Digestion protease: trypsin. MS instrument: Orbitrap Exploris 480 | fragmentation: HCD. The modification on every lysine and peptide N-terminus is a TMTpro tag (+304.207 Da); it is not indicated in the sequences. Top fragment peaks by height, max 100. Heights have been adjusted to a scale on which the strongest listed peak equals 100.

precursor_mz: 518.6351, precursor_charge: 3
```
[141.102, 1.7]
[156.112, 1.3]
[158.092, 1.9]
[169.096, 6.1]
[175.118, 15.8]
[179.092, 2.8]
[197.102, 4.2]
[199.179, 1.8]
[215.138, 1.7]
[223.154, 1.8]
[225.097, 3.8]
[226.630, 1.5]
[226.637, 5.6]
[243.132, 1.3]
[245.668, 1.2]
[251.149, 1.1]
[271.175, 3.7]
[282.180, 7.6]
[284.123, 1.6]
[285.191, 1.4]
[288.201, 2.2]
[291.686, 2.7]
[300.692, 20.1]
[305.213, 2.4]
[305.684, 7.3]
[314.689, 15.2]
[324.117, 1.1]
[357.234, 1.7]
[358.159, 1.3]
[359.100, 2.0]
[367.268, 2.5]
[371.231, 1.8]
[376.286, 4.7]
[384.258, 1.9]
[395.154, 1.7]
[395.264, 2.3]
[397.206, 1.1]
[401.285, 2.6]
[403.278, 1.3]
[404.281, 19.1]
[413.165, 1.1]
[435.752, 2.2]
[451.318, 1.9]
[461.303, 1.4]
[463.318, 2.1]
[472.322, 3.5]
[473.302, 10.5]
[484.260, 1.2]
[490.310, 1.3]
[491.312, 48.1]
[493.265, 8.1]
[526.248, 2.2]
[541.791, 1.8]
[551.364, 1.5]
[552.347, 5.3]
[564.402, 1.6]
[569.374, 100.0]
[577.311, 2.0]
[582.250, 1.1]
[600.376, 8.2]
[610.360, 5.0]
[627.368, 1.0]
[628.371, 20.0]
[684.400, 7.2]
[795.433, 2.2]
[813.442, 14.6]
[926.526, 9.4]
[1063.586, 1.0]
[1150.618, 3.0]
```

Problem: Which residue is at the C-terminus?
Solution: Arginine, i.e. R.

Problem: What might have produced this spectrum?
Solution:
#1 VSHIEDPALIR (prob. 99%)

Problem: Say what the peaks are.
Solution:
- 569.374: y5
- 491.312: b2
- 628.371: b3
- 404.281: b1
- 175.118: y1
- 314.689: b3^2
- 813.442: y7
- 473.302: b2-H2O
- 926.526: y8
- 600.376: a3
- 493.265: b6^2
- 282.180: internal-PAL
- 305.684: b3-H2O^2
- 684.400: y6
- 169.096: internal-PA
- 552.347: y5-NH3
- 610.360: b3-H2O
- 376.286: a1
- 197.102: internal-SH-CO
- 225.097: internal-SH
- 271.175: y2-NH3
- 472.322: y4
- 1150.618: y10
- 401.285: y3
- 305.213: tag ion
- 395.264: internal-PALI
- 795.433: y7-H2O
- 435.752: b5^2
- 288.201: y2
- 463.318: a2
- 577.311: b8^2
- 384.258: y3-NH3
- 158.092: y1-NH3
- 371.231: b4^2
- 541.791: b7^2
- 223.154: internal-HI-CO
- 141.102: internal-PA-CO
- 215.138: internal-IE-CO
- 284.123: internal-DPA
- 285.191: y5^2
- 358.159: internal-IED
- 243.132: internal-IE
- 484.260: b6-H2O^2
- 413.165: internal-EDPA
- 397.206: internal-DPAL
- 251.149: internal-HI
- 1063.586: y9

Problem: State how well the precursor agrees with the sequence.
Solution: Theory gives m/z 518.6372; the error is then -4.1 ppm.

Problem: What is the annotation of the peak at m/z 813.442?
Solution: The peak at m/z 813.442 belongs to y7, i.e. the last 7 residues (EDPALIR), charge 1+.

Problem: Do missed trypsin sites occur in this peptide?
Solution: The peptide contains none.

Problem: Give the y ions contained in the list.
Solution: y1, y2, y3, y4, y5, y6, y7, y8, y9 and y10.